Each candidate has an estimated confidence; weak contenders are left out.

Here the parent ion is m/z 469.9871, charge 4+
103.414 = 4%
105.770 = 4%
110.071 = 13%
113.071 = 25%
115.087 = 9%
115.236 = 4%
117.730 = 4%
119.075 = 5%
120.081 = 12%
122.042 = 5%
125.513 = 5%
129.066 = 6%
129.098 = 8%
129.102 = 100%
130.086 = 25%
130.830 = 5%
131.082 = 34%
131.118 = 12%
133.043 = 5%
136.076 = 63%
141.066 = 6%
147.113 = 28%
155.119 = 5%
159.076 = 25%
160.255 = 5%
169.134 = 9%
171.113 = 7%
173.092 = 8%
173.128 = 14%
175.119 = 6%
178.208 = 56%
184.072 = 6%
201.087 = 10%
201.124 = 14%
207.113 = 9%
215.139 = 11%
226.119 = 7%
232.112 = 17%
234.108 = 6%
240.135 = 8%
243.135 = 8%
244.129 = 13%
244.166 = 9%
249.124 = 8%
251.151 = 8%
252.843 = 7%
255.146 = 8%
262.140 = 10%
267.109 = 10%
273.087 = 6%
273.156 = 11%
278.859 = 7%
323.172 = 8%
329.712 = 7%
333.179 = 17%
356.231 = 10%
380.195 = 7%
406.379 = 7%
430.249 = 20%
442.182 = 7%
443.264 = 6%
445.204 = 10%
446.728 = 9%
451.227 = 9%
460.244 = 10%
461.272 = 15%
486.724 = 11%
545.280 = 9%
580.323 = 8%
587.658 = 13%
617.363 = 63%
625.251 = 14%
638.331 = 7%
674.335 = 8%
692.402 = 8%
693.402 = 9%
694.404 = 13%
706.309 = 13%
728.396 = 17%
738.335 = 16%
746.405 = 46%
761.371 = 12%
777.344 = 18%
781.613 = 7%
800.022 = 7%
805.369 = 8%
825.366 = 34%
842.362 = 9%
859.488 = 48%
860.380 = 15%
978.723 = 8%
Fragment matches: 147.113 y1, 262.140 y2, 333.179 y3, 461.272 y4, 617.363 y6, 746.405 y7, 859.488 y8, 430.249 y8²⁺, 580.323 y12²⁺, 159.076 b2, 129.102 y1-H2O, 130.086 y1-NH3, 244.129 y2-H2O, 443.264 y4-H2O, 728.396 y7-H2O, 141.066 b2-H2O, 131.082 a2, 356.231 internal GVKA, 445.204 internal SDKN
Peptide: GTSDKNN(+0.98)GSGVLEGVKADK
Confidence: 80%
Could also be: GTSDKN(+0.98)NGSGVLEGVKADK (prob. 15%)
Organism: Borreliella burgdorferi

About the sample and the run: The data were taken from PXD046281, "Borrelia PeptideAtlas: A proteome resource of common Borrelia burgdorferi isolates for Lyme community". The sample was prepared from Borreliella burgdorferi. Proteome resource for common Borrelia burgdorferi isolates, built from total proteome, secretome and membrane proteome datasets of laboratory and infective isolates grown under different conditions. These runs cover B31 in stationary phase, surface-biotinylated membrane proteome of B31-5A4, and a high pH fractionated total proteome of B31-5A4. Recorded for this sample: run type: fraction series; strain: B31-5A4; extract: total proteome, high pH reversed-phase fractionation; fraction: fraction 9.